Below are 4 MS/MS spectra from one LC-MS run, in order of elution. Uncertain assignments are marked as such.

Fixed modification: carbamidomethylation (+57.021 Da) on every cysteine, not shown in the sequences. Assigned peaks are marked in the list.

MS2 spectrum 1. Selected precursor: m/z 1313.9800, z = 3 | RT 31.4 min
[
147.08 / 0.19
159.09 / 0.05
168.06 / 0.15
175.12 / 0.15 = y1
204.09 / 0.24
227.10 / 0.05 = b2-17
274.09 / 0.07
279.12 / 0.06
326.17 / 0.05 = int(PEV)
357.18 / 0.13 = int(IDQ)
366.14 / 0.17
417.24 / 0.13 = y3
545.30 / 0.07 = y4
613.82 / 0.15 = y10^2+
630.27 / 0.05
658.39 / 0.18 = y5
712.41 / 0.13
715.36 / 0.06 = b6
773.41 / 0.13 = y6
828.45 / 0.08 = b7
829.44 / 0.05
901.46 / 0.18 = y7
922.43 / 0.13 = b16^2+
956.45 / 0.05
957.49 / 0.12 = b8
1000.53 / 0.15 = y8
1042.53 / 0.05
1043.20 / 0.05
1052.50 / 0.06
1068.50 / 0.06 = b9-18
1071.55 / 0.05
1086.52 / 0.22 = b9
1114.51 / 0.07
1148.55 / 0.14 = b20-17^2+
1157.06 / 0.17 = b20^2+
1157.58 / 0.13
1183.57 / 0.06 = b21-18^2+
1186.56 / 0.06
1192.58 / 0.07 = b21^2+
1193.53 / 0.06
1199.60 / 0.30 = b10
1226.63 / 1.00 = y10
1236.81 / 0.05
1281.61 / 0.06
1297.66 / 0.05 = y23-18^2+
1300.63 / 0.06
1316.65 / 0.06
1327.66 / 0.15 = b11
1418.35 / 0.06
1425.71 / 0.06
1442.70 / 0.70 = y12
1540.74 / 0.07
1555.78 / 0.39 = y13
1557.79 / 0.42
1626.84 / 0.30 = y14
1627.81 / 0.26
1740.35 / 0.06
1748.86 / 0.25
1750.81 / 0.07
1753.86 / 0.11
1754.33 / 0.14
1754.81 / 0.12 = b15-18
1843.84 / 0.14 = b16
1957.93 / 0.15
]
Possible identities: {"DKTLQELEELQNDSEAIDQLALESPEVQDLQLER selected as M+1": 0.85, "other": 0.15}
Mods: none
Bonds covered: 18 of 33
Measured neutral mass: 3938.918 Da (M+1 peak)

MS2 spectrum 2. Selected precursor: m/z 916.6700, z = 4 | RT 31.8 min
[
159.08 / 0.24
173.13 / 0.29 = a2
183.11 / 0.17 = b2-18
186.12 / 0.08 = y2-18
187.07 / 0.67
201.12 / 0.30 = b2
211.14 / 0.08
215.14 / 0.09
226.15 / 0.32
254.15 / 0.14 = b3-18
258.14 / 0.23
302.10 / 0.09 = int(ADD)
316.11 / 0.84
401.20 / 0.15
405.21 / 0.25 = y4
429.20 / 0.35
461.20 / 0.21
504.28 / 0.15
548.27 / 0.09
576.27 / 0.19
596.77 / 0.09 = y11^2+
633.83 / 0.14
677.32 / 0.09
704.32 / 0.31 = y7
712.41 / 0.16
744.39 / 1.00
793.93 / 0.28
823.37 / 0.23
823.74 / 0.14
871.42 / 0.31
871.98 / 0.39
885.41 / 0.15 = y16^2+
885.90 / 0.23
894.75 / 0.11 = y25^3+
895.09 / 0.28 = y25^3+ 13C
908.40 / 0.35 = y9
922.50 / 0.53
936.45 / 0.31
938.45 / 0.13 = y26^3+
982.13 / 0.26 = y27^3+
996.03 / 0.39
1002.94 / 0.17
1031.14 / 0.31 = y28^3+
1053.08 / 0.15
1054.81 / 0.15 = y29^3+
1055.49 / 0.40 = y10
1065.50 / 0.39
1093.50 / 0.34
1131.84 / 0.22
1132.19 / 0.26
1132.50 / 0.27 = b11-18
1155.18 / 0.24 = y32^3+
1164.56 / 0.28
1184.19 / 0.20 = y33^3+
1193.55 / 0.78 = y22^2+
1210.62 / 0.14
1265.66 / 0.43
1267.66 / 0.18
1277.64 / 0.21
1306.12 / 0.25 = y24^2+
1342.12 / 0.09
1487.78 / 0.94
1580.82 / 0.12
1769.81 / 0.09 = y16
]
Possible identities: {"LSADDAFMMAPKPGLDFSPFDFAHFGFPSDNSGK": 0.90}
Mods: none
Precursor error: +0.6 ppm
Bonds covered: 15 of 33
Measured neutral mass: 3662.651 Da

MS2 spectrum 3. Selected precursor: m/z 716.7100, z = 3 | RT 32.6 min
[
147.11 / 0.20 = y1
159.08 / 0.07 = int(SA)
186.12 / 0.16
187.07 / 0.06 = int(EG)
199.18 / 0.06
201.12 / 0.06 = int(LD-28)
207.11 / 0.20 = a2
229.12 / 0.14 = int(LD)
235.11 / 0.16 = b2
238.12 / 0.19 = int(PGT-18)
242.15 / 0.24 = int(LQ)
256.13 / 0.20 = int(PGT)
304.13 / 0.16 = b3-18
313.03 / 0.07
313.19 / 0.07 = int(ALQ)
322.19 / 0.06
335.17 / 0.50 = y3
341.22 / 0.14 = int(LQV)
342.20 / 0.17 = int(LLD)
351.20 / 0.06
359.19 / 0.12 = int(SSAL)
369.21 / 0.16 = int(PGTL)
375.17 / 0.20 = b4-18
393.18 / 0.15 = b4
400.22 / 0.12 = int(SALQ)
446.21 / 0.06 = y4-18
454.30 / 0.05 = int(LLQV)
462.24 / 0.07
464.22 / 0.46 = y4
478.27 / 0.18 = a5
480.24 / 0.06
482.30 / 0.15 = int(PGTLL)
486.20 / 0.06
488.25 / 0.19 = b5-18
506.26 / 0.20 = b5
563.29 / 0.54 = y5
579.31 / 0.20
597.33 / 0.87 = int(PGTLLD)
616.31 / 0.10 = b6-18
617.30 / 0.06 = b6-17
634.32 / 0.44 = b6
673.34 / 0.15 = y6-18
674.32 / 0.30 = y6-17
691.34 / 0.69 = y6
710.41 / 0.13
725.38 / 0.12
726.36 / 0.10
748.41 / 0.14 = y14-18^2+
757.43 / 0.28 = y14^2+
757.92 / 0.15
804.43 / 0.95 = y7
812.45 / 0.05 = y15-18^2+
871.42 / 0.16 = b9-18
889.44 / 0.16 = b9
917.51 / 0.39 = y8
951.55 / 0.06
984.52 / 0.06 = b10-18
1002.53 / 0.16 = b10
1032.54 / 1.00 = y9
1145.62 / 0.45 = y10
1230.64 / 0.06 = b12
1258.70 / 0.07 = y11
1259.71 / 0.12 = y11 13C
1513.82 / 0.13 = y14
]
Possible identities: {"FSSALQPGTLLDLLQVEGMK selected as M+1": 0.90}
Mods: none
Bonds covered: 14 of 19
Measured neutral mass: 2147.108 Da (M+1 peak)

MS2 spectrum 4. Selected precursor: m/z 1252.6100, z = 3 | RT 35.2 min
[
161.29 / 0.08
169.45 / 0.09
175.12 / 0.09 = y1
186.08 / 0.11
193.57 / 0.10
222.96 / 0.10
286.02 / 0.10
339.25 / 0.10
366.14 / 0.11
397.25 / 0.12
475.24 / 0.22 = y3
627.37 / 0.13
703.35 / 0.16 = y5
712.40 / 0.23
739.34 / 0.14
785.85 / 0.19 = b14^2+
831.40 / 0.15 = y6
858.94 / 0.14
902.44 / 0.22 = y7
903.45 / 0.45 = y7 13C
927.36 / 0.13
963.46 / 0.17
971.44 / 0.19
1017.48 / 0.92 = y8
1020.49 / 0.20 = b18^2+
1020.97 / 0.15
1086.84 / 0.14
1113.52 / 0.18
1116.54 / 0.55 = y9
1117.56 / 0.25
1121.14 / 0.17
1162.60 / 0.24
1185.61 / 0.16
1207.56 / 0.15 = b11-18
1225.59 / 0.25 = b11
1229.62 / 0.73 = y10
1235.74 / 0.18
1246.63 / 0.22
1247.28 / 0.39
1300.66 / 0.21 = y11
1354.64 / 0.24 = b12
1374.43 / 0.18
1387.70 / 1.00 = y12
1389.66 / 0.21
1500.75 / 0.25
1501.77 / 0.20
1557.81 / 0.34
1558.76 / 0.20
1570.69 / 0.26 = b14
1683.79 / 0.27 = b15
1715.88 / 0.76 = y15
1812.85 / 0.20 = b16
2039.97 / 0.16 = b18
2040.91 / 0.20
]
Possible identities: {"EVAETSMHNLLETDIEQVSQLSALVDAQLDYHR selected as M+1": 0.75, "EVAETSMHNLLETDIEQ(deam)VSQLSALVDAQLDYHR": 0.10}
Deamidation and a 13C precursor both add about 1 Da.
Measured neutral mass: 3754.808 Da (M+1 peak)

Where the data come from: Sample: Homo sapiens. Sample conditions: strain: HEK293T; material: virus-like particles; genotype: GAG-unrelated bait (control). The protease used was trypsin. Fragmentation used: HCD.